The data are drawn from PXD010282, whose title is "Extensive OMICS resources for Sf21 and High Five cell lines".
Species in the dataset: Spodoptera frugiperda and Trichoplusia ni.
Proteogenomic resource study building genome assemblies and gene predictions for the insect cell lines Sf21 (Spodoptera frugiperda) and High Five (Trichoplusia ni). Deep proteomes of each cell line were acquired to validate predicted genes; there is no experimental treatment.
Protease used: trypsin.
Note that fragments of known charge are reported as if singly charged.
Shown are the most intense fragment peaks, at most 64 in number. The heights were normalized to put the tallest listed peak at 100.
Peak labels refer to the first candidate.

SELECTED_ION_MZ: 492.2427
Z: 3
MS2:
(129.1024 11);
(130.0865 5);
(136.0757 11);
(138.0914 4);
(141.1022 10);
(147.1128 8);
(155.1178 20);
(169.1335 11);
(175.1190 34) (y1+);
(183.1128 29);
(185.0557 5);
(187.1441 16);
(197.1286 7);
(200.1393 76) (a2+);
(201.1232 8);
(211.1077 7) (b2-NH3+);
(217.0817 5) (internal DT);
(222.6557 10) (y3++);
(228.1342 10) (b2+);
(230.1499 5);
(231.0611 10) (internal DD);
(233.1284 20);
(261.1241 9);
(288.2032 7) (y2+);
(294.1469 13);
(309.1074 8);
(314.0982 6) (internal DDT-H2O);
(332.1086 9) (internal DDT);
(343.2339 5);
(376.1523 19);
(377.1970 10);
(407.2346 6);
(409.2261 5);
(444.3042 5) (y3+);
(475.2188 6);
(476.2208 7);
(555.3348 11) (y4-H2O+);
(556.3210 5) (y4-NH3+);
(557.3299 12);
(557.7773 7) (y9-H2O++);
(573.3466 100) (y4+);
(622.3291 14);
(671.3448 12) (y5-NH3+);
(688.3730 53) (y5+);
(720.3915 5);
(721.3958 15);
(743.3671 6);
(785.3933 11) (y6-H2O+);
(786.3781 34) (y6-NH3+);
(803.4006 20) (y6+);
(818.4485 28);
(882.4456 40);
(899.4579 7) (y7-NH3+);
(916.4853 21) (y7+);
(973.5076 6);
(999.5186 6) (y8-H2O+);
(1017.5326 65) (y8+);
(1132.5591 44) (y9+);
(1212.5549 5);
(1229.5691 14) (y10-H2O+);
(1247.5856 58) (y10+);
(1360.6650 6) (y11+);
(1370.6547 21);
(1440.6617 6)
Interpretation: NLDDTIDDERLR
Certainty: very strong, 99%
Mods: none; Calculated monoisotopic mass: 1473.7059 Da; Precursor mass error: +0.2 ppm; Matched intensity: 61%; Precursor neutral mass: 1473.706 Da; Residues the ladder does not order: none